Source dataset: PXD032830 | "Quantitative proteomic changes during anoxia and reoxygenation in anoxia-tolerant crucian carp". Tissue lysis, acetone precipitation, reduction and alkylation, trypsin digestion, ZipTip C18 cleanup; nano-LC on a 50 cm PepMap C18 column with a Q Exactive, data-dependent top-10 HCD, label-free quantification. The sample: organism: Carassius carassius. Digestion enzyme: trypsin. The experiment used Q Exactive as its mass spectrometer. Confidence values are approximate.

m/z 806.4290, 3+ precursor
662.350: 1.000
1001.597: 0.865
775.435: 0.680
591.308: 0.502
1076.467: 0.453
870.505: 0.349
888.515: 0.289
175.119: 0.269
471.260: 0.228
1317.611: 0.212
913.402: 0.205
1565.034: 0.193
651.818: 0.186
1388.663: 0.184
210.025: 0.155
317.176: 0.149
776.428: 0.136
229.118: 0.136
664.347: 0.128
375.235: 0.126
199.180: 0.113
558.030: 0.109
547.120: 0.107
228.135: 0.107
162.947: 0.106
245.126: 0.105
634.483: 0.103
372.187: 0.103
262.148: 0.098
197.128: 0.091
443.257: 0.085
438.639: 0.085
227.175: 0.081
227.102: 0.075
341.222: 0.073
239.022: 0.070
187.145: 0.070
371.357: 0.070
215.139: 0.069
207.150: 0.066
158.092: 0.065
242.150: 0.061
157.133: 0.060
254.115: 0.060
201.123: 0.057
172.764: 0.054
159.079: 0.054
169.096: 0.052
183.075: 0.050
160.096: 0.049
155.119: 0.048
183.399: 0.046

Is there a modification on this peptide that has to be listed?
No modifications to list.

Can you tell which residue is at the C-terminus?
R, arginine.

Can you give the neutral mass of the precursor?
By the relation M = (m/z − 1.00728) × 3, M is 2416.265 Da.

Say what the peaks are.
y1-NH3 at 158.092 | y1 at 175.119 | int. LI-CO at 199.180 | int. LS at 201.123 | int. LI at 227.175 | int. AGV at 228.135 | int. LD at 229.118 | int. LAG at 242.150 | y2-NH3 at 245.126 | y2 at 262.148 | y3 at 375.235 | y5 at 591.308 | y6 at 662.350 | y7 at 775.435 | y8-H2O at 870.505 | y8 at 888.515 | b8 at 913.402 | y9 at 1001.597 | b9 at 1076.467 | b12 at 1317.611

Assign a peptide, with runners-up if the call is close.
* GFHLDVEDYLAGVLILASELSR | 0.99

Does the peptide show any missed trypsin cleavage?
There are none.

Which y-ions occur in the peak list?
y1, y2, y3, y5, y6, y7, y8 and y9.

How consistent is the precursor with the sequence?
The error is +0.6 ppm relative to the theoretical m/z of 806.4286.